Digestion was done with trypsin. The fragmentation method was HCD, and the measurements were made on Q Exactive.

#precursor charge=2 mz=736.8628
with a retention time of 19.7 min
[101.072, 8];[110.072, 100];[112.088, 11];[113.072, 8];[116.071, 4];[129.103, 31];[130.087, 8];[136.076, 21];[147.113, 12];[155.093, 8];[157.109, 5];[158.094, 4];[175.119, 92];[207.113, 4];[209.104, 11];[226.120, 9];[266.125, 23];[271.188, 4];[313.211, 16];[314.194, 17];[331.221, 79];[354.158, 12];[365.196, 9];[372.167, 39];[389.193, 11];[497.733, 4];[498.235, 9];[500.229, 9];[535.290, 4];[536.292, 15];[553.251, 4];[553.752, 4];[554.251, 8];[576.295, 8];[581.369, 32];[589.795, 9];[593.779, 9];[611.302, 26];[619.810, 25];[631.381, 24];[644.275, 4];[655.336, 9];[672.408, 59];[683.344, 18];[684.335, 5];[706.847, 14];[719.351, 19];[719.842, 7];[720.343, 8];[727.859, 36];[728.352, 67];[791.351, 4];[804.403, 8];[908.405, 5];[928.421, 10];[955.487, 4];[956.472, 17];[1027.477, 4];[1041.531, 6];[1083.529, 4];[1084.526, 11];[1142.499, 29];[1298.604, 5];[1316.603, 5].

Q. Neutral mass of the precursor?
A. 1471.711 Da, found by subtracting 1.00728 from the m/z and multiplying the difference by 2.

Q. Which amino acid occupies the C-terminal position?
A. R (arginine).

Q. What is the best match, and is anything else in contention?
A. YAHQSGFHVDRR
Assignment confidence: 99%

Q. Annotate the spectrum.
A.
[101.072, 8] [immonium Q];[110.072, 100] [immonium H];[112.088, 11] [immonium R-NH3];[113.072, 8] [unassigned];[116.071, 4] [unassigned];[129.103, 31] [unassigned];[130.087, 8] [unassigned];[136.076, 21] [immonium Y];[147.113, 12] [unassigned];[155.093, 8] [unassigned];[157.109, 5] [y1-H2O];[158.094, 4] [y1-NH3];[175.119, 92] [y1];[207.113, 4] [a2];[209.104, 11] [internal AH];[226.120, 9] [unassigned];[266.125, 23] [internal HQ];[271.188, 4] [unassigned];[313.211, 16] [y2-H2O];[314.194, 17] [y2-NH3];[331.221, 79] [y2];[354.158, 12] [b3-H2O];[365.196, 9] [unassigned];[372.167, 39] [b3];[389.193, 11] [unassigned];[497.733, 4] [unassigned];[498.235, 9] [unassigned];[500.229, 9] [b4];[535.290, 4] [unassigned];[536.292, 15] [unassigned];[553.251, 4] [unassigned];[553.752, 4] [unassigned];[554.251, 8] [unassigned];[576.295, 8] [unassigned];[581.369, 32] [unassigned];[589.795, 9] [unassigned];[593.779, 9] [unassigned];[611.302, 26] [y10-NH3(2+)];[619.810, 25] [y10(2+)];[631.381, 24] [unassigned];[644.275, 4] [b6];[655.336, 9] [y11(2+)];[672.408, 59] [unassigned];[683.344, 18] [unassigned];[684.335, 5] [unassigned];[706.847, 14] [unassigned];[719.351, 19] [unassigned];[719.842, 7] [unassigned];[720.343, 8] [unassigned];[727.859, 36] [precursor-H2O(2+)];[728.352, 67] [precursor-NH3(2+)];[791.351, 4] [b7];[804.403, 8] [unassigned];[908.405, 5] [unassigned];[928.421, 10] [b8];[955.487, 4] [y8-H2O];[956.472, 17] [y8-NH3];[1027.477, 4] [b9];[1041.531, 6] [unassigned];[1083.529, 4] [y9-H2O];[1084.526, 11] [y9-NH3];[1142.499, 29] [b10];[1298.604, 5] [b11];[1316.603, 5] [unassigned].